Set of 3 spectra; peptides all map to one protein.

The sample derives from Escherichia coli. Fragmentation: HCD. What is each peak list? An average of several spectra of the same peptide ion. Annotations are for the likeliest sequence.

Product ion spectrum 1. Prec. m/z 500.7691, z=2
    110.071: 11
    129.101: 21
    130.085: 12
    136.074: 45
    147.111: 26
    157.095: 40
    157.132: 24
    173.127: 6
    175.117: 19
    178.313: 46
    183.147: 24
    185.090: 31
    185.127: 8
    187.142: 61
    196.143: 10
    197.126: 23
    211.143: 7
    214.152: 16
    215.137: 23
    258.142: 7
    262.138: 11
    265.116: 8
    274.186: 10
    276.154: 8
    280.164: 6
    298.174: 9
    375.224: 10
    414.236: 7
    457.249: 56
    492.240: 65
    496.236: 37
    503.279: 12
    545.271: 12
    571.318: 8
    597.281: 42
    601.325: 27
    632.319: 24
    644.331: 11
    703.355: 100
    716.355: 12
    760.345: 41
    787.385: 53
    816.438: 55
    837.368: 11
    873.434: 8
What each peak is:
ion	m/z
y1 +K	147.111
y2 +D	262.138
y3 +L	375.224
y4 +Q	503.279
y5 +E	632.319
y6 +A	703.355
y7 +I	816.438
y8 2+ +P	457.249
b2 +SP	185.090
b3 +I	298.174
y1-H2O	129.101
y1-NH3	130.085
b3-H2O	280.164
a2	157.095
int IA-CO	157.132
int PI-CO	183.147
int IA	185.127
int PI	211.143
Best candidate: SPIAEQLDK
Chance of being right: 0.99

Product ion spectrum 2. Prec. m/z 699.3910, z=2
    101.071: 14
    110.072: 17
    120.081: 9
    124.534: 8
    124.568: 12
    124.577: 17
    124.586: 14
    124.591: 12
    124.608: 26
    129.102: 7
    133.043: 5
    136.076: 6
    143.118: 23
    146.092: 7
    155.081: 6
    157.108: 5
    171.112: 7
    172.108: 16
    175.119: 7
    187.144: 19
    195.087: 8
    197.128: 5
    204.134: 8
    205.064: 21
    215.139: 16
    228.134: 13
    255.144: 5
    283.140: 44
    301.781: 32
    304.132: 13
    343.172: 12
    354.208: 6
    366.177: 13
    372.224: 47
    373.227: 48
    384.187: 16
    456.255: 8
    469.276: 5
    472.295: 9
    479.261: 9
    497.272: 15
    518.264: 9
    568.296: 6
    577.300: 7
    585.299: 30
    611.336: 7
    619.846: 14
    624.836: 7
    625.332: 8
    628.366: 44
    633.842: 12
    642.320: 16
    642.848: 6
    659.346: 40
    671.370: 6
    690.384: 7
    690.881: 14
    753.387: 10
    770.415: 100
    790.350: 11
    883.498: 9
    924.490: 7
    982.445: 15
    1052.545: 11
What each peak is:
ion	m/z
y6	628.366
b3 +RGE	343.172
b4 +L	456.255
b5 +E	585.299
b6 +G	642.320
b7 +K	770.415
b9 +PG	924.490
b10 +Q	1052.545
b11 2+ +T	577.300
b12 2+ +L	633.842
y6-NH3	611.336
b7-NH3	753.387
b10-NH3 2+	518.264
b11-H2O 2+	568.296
b12-H2O 2+	624.836
b12-NH3 2+	625.332
p-H2O 2+	690.384
p-NH3 2+	690.881
int PGQ	283.140
int PGQT	384.187
int PGQTL	497.272
imm Q	101.071
Best candidate: RGELEGKPGQTLL
Chance of being right: 0.99

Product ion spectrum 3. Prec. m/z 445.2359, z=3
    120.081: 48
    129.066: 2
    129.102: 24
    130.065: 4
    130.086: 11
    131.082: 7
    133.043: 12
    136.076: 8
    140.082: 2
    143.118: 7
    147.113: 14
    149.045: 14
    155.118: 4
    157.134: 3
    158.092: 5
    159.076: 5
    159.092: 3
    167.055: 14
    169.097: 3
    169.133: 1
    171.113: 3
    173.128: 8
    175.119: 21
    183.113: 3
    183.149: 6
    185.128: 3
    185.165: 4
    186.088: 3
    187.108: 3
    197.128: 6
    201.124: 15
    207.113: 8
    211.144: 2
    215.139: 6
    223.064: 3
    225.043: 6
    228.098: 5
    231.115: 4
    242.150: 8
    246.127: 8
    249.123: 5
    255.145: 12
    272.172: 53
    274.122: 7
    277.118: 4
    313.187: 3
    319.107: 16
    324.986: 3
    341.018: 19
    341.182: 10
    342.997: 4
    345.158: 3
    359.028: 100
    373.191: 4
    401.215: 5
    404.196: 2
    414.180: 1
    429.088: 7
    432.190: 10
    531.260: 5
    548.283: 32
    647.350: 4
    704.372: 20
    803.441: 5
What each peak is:
ion	m/z
y1 +R	175.119
y2 +P	272.172
y3 +E	401.215
y4 +F	548.283
y5 +V	647.350
y6 +G	704.372
y7 +V	803.441
b2 +SA	159.076
b3 +C[+57.0215]	319.107
b4 +I	432.190
b5 +V	531.260
y1-NH3	158.092
y2-NH3	255.145
b4-H2O	414.180
a2	131.082
a4	404.196
int AC[+57.0215]I	345.158
int C[+57.0215]IV	373.191
imm F	120.081
imm C(cam)	133.043
Best candidate: SAC[+57.0215]IVVGVFEPR
Chance of being right: 0.99

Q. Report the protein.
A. Cytosol aminopeptidase (pepA, P68767).

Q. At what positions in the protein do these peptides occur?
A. SACIVVGVFEPR (15-26), SPIAEQLDK (29-37), RGELEGKPGQTLL (49-61).

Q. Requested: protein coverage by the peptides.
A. Of the 503 residues in the protein, the peptides cover 34, or 7%.